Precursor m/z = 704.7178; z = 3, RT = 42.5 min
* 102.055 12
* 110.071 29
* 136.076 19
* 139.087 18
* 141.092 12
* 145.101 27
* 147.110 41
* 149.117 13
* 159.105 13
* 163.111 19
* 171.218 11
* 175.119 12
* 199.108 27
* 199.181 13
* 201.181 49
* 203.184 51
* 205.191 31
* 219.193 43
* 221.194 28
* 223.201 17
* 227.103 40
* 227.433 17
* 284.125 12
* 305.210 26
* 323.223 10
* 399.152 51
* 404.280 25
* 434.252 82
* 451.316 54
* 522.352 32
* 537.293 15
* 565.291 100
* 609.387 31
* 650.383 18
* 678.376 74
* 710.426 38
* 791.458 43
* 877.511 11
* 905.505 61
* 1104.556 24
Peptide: (+304.21)-EMILNPEGDVTSAK(+304.21) (confidence 99%)
Modified residues: an iTRAQ 8-plex tag on the N-terminus and an iTRAQ 8-plex tag on K14; Monoisotopic mass: 2111.1394 Da; Explained intensity: 48%; Cleavages seen: 9 of 13; Measured neutral mass: 2111.132 Da; Residues the ladder does not order: P6-V10
Fragment assignments:
102.055 → E immonium
305.210 → cleaved tag
434.252 → b1+
451.316 → y1+
522.352 → y2+
537.293 → a2+
565.291 → b2+
609.387 → y3+
650.383 → a3+
678.376 → b3+
710.426 → y4+
791.458 → b4+
877.511 → a5+
905.505 → b5+

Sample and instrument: The sample under study is from Capra hircus. Sample details: strain: Anhui white goat; material: ovary; itraq mix: prepubertal and pubertal ovaries. Digest: trypsin. Acquired on Q Exactive HF.